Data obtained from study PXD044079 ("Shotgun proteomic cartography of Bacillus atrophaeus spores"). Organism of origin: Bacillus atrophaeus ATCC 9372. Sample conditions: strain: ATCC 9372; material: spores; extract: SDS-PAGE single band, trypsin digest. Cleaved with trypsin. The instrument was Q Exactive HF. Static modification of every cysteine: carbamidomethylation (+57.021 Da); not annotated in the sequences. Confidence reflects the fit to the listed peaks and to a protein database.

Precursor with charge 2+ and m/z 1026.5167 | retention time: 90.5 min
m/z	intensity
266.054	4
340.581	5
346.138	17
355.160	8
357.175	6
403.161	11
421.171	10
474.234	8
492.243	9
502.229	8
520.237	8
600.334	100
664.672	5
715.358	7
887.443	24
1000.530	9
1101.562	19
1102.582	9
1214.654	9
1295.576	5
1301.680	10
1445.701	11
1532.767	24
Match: EYAGVSGSSITLTADPGEAVK
ID confidence: 90%
Modifications: none
Calculated monoisotopic mass: 2051.0059 Da
Error: +6.3 ppm
Intensity explained: 86%
Cleavages seen: 9 of 20
Taxon: Bacillus atrophaeus
Order not shown by the fragments: E1-G4, S6-S8, T13-A14, P16-K21
Matched peaks: 346.138: b3-H2O | 355.160: int(PGEA) | 357.175: int(GEAV) | 403.161: b4-H2O | 421.171: b4 | 492.243: a5 | 502.229: b5-H2O | 520.237: b5 | 600.334: y6 | 715.358: y7 | 887.443: y9 | 1000.530: y10 | 1101.562: y11 | 1214.654: y12 | 1301.680: y13 | 1532.767: y16